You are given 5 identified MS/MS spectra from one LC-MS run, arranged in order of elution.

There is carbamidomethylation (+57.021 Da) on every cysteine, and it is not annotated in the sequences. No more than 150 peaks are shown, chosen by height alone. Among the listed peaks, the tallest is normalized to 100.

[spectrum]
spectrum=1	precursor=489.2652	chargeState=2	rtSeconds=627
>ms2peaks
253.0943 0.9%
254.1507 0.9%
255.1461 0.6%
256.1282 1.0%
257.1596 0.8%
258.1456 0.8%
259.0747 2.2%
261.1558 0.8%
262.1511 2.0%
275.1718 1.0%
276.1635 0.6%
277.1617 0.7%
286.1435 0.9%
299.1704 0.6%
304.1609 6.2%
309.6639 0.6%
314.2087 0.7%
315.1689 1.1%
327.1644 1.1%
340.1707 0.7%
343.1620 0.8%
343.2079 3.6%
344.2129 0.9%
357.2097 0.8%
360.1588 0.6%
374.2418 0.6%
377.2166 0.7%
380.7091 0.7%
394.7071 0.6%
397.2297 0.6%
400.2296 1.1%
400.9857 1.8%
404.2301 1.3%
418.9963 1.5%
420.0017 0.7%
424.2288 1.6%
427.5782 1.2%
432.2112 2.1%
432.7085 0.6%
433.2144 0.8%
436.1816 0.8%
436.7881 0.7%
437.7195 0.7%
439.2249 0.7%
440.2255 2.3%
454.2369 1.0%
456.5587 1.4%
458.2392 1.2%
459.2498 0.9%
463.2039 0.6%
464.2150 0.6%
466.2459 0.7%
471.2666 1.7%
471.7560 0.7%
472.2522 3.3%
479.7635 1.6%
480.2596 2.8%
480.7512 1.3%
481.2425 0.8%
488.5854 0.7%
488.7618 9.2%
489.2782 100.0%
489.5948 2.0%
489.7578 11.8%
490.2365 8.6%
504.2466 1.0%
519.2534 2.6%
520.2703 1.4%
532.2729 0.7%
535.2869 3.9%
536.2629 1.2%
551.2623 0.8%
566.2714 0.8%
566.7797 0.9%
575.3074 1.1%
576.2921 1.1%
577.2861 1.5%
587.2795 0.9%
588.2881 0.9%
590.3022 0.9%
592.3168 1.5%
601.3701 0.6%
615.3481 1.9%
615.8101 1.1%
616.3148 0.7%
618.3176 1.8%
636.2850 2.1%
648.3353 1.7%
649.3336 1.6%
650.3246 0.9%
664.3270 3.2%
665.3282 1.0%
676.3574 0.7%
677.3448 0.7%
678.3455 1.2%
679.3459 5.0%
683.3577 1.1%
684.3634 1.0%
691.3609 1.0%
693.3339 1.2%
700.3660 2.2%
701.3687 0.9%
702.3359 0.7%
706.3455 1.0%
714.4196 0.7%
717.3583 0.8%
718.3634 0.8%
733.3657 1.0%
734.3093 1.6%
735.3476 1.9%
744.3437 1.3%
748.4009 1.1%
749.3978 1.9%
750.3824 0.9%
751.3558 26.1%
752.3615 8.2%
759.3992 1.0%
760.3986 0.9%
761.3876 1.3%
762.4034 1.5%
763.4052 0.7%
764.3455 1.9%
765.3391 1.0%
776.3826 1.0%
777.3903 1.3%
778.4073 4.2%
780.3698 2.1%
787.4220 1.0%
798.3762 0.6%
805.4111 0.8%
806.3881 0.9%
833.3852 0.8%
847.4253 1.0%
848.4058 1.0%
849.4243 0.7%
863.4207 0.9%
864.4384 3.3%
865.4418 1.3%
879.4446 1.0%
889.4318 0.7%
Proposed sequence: LLSEGTTTR [confident, 99%]
Peaks accounted for: [(276.1635, "y2"), (314.2087, "b3"), (377.2166, "y3"), (480.2596, "parent-H2O(2+)"), (480.7512, "parent-NH3(2+)"), (535.2869, "y5"), (664.3270, "y6"), (665.3282, "y6 iso1"), (751.3558, "y7"), (752.3615, "y7 iso1"), (847.4253, "y8-NH3"), (864.4384, "y8"), (865.4418, "y8 iso1")]

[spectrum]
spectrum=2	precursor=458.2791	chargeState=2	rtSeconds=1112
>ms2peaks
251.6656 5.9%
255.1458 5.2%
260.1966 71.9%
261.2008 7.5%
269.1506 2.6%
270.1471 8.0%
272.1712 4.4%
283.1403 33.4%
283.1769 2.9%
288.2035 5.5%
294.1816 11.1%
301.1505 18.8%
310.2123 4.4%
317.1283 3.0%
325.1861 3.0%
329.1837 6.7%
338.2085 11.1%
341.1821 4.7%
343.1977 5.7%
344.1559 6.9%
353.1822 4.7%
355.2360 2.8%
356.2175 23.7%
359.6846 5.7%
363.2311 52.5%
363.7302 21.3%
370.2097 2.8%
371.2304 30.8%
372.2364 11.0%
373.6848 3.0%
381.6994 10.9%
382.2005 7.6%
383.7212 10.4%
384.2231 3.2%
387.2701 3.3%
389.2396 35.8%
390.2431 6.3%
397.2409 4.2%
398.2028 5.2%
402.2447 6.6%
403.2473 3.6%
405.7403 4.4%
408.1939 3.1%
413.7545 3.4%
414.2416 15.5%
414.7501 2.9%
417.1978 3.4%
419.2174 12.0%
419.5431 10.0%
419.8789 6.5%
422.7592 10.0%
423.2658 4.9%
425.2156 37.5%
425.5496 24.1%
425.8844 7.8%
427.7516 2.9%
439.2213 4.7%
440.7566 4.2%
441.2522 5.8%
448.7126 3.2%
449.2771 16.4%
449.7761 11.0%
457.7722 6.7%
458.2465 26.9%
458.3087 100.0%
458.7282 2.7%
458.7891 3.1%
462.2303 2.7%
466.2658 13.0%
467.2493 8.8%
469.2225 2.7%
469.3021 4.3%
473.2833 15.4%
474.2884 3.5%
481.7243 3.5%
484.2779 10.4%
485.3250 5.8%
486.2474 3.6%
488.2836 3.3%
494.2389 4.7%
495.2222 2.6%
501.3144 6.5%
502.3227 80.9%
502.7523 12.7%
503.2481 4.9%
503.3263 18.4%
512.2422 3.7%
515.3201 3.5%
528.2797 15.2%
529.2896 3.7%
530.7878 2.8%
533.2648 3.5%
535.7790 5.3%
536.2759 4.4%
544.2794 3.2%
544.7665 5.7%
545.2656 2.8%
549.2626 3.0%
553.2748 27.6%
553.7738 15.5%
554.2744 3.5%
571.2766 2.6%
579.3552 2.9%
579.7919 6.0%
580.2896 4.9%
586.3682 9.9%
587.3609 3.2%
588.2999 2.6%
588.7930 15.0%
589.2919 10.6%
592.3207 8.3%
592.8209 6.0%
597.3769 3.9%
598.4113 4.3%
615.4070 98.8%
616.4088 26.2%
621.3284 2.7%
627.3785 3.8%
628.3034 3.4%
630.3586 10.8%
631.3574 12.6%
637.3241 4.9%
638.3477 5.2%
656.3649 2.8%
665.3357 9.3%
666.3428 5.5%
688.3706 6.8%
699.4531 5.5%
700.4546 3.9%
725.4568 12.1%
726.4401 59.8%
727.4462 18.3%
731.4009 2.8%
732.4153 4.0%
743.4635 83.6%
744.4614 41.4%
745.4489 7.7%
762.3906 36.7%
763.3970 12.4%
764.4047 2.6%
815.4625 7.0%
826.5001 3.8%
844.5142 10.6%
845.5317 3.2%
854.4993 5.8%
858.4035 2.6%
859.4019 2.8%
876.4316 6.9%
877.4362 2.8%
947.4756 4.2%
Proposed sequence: ATQIIELK [confident, 99%]
Peaks accounted for: [(251.6656, "y4(2+)"), (260.1966, "y2"), (261.2008, "y2 iso1"), (283.1403, "b3-H2O"), (301.1505, "b3"), (325.1861, "int(TQI-H2O)"), (338.2085, "int(IIE-H2O)"), (343.1977, "int(TQI)"), (355.2360, "int(QII)"), (356.2175, "int(IIE)"), (363.2311, "y6-H2O(2+)"), (363.7302, "y6-H2O(2+) iso1"), (371.2304, "y3-H2O"), (372.2364, "y3-H2O iso1"), (389.2396, "y3"), (390.2431, "y3 iso1"), (413.7545, "y7-H2O(2+)"), (422.7592, "y7(2+)"), (449.2771, "parent-H2O(2+)"), (449.7761, "parent-H2O(2+) iso1"), (469.3021, "int(IIEL)"), (484.2779, "int(QIIE)"), (502.3227, "y4"), (503.3263, "y4 iso1"), (615.4070, "y5"), (616.4088, "y5 iso1"), (638.3477, "b6-H2O"), (656.3649, "b6"), (725.4568, "y6-H2O"), (726.4401, "y6-NH3"), (727.4462, "y6-NH3 iso1"), (743.4635, "y6"), (744.4614, "y6 iso1"), (826.5001, "y7-H2O"), (844.5142, "y7")]
Likely co-fragmented peptide: VPATGANPHSFFK/3 at m/z 458.24, with y2 294.1816, y3 441.2522, y4 528.2797, y5 665.3357, y6 762.3906, y7 876.4316, y8 947.4756

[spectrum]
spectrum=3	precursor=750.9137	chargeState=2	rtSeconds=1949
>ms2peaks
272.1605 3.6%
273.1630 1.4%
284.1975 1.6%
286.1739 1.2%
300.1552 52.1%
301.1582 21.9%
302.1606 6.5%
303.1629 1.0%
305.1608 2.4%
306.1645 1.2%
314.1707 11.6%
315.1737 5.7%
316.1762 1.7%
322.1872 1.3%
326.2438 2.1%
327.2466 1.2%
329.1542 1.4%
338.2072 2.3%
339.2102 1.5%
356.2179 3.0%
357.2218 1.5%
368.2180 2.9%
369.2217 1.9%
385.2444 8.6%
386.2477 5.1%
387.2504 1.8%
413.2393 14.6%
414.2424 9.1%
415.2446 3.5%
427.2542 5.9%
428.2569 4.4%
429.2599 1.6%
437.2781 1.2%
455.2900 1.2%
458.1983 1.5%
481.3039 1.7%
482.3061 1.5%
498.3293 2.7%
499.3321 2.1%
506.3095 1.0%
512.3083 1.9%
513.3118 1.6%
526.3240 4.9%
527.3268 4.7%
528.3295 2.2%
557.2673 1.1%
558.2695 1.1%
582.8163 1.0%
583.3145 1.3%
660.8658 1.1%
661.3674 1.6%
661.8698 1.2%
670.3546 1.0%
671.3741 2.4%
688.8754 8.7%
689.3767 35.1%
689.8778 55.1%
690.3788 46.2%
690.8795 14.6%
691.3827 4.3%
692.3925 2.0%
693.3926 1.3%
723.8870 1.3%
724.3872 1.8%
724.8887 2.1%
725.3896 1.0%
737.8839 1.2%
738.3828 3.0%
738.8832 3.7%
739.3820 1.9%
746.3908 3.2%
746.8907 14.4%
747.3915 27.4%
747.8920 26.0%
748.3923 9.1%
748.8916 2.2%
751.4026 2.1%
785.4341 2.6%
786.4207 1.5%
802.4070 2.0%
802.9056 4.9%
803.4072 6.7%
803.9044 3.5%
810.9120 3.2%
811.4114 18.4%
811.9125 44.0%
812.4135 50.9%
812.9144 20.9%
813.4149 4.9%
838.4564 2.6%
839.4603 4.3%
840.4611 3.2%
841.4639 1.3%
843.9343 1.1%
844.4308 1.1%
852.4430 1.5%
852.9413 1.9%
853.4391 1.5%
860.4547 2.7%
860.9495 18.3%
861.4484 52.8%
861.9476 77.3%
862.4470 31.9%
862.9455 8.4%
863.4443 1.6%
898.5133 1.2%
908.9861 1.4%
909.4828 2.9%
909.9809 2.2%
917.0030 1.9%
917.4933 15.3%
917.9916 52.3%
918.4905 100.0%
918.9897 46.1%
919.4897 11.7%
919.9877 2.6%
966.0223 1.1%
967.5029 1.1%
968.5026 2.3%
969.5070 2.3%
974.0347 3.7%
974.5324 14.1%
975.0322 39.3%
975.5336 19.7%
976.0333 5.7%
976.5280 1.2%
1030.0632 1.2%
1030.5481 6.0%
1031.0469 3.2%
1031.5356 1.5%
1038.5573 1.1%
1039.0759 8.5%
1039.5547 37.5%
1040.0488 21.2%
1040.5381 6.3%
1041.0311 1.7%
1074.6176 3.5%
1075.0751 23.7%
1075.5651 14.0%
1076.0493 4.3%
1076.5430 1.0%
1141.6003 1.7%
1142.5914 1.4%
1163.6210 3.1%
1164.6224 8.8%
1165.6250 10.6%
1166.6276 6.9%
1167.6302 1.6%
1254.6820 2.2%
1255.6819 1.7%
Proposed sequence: FVLDQINGPLWAK [probable, 90%]
Peaks accounted for: [(785.4341, "y7"), (898.5133, "y8"), (967.5029, "b9-NH3"), (1141.6003, "y10"), (1254.6820, "y11"), (1255.6819, "y11 iso1")]

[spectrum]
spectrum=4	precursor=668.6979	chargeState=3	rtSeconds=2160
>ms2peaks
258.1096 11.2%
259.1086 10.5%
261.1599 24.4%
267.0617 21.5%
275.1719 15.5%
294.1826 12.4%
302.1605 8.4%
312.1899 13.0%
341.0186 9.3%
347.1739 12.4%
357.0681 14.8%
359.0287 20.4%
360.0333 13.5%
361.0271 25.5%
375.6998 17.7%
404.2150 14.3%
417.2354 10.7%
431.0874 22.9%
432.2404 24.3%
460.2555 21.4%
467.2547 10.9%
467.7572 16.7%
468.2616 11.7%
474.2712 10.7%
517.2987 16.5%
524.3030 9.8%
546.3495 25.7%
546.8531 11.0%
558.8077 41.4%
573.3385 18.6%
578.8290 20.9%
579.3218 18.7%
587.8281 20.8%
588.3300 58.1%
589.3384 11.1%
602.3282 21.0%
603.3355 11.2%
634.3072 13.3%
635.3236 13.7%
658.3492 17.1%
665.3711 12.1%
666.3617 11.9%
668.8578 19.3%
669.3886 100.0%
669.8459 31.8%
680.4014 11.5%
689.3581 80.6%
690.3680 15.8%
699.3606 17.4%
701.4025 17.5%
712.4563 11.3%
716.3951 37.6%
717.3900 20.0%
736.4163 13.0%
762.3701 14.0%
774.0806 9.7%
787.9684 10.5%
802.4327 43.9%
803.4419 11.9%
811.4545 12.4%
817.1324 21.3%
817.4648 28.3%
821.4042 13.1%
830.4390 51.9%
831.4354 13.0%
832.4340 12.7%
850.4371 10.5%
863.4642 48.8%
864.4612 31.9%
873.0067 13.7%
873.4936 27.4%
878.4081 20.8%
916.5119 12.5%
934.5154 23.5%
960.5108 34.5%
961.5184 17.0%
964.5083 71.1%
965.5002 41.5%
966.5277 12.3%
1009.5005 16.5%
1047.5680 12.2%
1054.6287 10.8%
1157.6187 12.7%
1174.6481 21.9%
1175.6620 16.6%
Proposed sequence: LFAQLGAEPLTFQALEGAK [confident, 99%]
Peaks accounted for: [(258.1096, "int(GAE)"), (261.1599, "b2"), (275.1719, "y3"), (294.1826, "int(PLT-H2O)"), (312.1899, "int(PLT)"), (347.1739, "int(FAQ)"), (404.2150, "y4"), (460.2555, "b4"), (517.2987, "y5"), (573.3385, "b5"), (587.8281, "y11(2+)"), (588.3300, "y6"), (589.3384, "y6 iso1"), (701.4025, "b7"), (716.3951, "y7"), (830.4390, "b8"), (831.4354, "b8 iso1"), (832.4340, "b8 iso2"), (863.4642, "y8"), (864.4612, "y8 iso1"), (964.5083, "y9"), (1157.6187, "y11-NH3"), (1174.6481, "y11")]

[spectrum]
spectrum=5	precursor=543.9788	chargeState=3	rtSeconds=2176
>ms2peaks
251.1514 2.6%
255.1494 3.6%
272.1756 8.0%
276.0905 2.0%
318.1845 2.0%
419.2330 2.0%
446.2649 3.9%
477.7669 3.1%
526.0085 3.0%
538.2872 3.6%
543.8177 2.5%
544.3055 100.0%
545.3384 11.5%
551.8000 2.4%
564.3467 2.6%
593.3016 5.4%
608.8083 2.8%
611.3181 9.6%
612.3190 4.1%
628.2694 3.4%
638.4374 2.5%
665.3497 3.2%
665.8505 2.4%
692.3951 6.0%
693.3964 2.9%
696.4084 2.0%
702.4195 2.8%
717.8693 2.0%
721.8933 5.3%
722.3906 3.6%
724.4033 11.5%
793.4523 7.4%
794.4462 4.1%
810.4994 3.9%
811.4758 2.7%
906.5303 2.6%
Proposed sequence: HLTTSALLTFVAIDK [probable, 90%]
Peaks accounted for: [(251.1514, "b2"), (318.1845, "int(FVA)"), (419.2330, "int(TFVA)"), (446.2649, "y4"), (593.3016, "b6-H2O"), (611.3181, "b6"), (612.3190, "b6 iso1"), (692.3951, "y6"), (693.3964, "y6 iso1"), (696.4084, "a7"), (724.4033, "b7"), (793.4523, "y7"), (906.5303, "y8")]

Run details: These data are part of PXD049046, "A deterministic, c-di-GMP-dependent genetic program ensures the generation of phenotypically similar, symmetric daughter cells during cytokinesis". This one is from Myxococcus xanthus. Experimental condition: material: cells; treatment: biotin 100 µM and cephalexin 35 µg/ml; time: 4 h; medium: 1% CTT liquid medium; extract: streptavidin enrichment of biotinylated proteins, on-bead tryptic digest. Protease: trypsin. Fragmentation by HCD; spectra measured on Orbitrap Exploris 480.